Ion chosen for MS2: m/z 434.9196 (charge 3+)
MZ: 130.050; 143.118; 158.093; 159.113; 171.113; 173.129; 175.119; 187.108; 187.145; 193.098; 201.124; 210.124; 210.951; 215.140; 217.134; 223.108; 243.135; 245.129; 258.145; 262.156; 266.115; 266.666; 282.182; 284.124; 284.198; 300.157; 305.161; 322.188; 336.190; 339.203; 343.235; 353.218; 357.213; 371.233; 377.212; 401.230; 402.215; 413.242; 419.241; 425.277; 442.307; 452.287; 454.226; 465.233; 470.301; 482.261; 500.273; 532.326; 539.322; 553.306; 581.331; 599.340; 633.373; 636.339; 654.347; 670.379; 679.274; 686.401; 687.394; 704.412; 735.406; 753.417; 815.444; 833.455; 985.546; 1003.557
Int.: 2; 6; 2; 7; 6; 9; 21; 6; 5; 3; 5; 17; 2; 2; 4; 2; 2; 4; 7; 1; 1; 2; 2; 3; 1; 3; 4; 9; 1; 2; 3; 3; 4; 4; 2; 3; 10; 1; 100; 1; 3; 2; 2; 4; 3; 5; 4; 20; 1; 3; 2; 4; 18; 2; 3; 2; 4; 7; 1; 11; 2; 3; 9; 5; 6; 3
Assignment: VSLGLEATLPFR
Probability correct: 99%
Modified residues: none; Chemical formula: C60H99N15O17; Mass error: +2.0 ppm; Backbone bonds with an ion: 10 of 11; Taxon: Homo sapiens; Precursor neutral mass: 1301.737 Da
Fragment matches: 143.118 = int. LG-CO | 158.093 = y1-NH3 | 159.113 = a2 | 171.113 = int. LG | 173.129 = int. SL-CO | 175.119 = y1 | 187.108 = b2 | 187.145 = int. TL-CO | 201.124 = int. SL | 210.124 = y3²⁺ | 215.140 = int. TL | 217.134 = int. PF-CO | 243.135 = int. LE | 245.129 = int. PF | 258.145 = int. SLG | 266.666 = y4²⁺ | 282.182 = b3-H2O | 284.198 = int. LGL | 300.157 = int. GLE | 305.161 = y2-NH3 | 322.188 = y2 | 339.203 = b4-H2O | 357.213 = b4 | 371.233 = int. SLGL | 401.230 = y3-H2O | 402.215 = y3-NH3 | 413.242 = int. LGLE | 419.241 = y3 | 442.307 = a5 | 452.287 = b5-H2O | 470.301 = b5 | 532.326 = y4 | 581.331 = b6-H2O | 599.340 = b6 | 633.373 = y5 | 670.379 = b7 | 686.401 = y6-H2O | 704.412 = y6 | 753.417 = b8-H2O | 815.444 = y7-H2O | 833.455 = y7 | 985.546 = y9-H2O | 1003.557 = y9

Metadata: The sample was obtained from Homo sapiens. The peptides result from digestion with trypsin. Ion dissociation was performed by HCD.